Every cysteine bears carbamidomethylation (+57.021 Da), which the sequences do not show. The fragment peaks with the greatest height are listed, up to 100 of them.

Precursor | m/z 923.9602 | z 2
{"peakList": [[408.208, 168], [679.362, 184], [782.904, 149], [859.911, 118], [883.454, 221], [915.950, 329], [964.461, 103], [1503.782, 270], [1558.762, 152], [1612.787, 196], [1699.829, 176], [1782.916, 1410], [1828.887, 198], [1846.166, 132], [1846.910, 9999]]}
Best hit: FAATGSLVHHM[+15.9949]TGLSSSK
Estimated probability: 60%
Peak identities: 408.208 = y4 | 679.362 = y7 | 1699.829 = y17 | 1846.910 = p

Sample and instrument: The sample was prepared from Mus musculus. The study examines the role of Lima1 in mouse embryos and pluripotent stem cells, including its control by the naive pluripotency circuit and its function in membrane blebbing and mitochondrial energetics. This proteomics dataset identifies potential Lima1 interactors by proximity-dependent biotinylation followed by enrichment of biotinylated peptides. The sample: treatment: proximity-dependent biotinylation of Lima1 interactors; extract: anti-biotin antibody enrichment of biotinylated peptides. Peptides were produced with trypsin as the protease. Acquisition was done on timsTOF Pro. Fragment m/z values are singly charged equivalents where a charge could be assigned, and as recorded otherwise.